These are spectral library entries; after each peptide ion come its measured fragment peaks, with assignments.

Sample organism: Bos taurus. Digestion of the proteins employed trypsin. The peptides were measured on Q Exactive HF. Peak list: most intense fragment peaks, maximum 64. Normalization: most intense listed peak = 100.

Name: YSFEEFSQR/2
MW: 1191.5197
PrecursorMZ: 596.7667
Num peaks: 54
84.045 5 imm(E-H2O)
84.081 10
86.097 60
94.082 4
101.071 7 imm(Q)
102.055 12 imm(E)
110.071 9
116.372 5
120.081 54 imm(F)
129.102 17
130.086 6
131.117 6
134.663 4
136.076 100 imm(Y)
141.972 4
143.119 4
147.112 8
159.076 5
173.128 6
175.119 23 y1
178.086 11
187.071 10
187.108 6
201.121 6
207.113 33
212.960 9
212.981 8
223.108 30 a2
235.107 14
242.149 7
249.123 11 int FE-CO
251.101 17 b2
262.150 5
277.117 15 int FE
364.148 6
375.233 7
380.156 6 b3-H2O
390.209 13 y3
537.278 25 y4
545.341 26
644.406 19
666.322 30 y5
678.370 8
727.902 12
795.357 24 y6
801.443 11
821.467 7
829.480 14
926.509 7
942.432 27 y7
943.423 7
958.521 14
1029.459 18 y8
1068.698 5
How sure: 99%

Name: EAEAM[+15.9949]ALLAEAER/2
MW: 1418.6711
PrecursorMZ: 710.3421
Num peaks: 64
102.055 26 a1
129.102 43
136.076 18
147.113 23
155.081 11
173.092 24 a2
175.119 37 y1
183.077 27 b2-H2O
187.108 17
189.087 14
200.141 9
201.087 43 b2
201.123 9
212.971 23
215.103 14
217.081 21
218.150 24
219.080 11 int AM[+15.9949]
274.120 15
277.155 20
284.124 9
290.118 11 int AM[+15.9949]A
304.162 11 y2
312.118 32 b3-H2O
319.198 63
330.124 26 b3
346.125 9
348.122 15 int EAM[+15.9949]
365.143 9
375.200 33 y3
383.153 50 b4-H2O
392.181 21
401.151 24
416.213 8
433.170 11
434.222 53
451.181 19
475.222 11
493.230 22
504.242 29 y4
530.192 30 b5-H2O
546.262 13
564.266 19
575.280 83 y5
597.285 24
601.227 22 b6-H2O
668.327 9 b7-CH4SO
669.340 21
678.351 9
688.361 100 y6
692.356 27
743.397 14
783.383 10
801.446 65 y7
872.479 90 y8
929.471 24
955.512 28
1019.504 53
1020.522 14
1026.567 21
1028.534 14
1035.471 14
1090.558 20 y10
1325.303 10
How sure: 99%